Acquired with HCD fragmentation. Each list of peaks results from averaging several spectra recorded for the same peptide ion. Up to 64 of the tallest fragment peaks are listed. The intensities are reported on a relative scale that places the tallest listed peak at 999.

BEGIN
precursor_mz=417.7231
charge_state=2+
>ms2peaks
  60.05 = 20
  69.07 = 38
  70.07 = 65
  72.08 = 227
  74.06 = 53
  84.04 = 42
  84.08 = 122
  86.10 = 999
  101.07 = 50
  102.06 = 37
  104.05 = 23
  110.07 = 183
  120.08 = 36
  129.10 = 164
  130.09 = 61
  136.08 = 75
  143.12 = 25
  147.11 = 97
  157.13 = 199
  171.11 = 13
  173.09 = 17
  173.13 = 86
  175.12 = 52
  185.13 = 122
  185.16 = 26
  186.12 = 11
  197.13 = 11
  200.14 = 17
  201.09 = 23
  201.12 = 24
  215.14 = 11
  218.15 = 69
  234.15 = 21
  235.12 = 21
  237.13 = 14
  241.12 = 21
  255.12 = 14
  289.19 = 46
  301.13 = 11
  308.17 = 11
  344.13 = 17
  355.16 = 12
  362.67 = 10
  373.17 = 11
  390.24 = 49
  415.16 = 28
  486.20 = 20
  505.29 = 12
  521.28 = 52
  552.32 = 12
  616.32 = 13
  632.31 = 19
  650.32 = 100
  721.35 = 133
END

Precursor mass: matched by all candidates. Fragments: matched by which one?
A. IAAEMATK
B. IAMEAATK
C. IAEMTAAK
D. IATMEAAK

Pick C, IAEMTAAK. Ion matches (b and y): 4 for A, 5 for B, 8 for C and 6 for D.

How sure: 99%
Labelled peaks: T immonium 74.06, E-H2O immonium 84.04, K-NH3 immonium 84.08, L/I immonium 86.10, E immonium 102.06, M immonium 104.05, y1-H2O 129.10, y1-NH3 130.09, y1 147.11, a2 157.13, int TA 173.09, b2 185.13, y2-H2O 200.14, int AE 201.09, y2-NH3 201.12, y2 218.15, y3 289.19, y4 390.24, y5 521.28, y6-H2O 632.31, y6 650.32, y7 721.35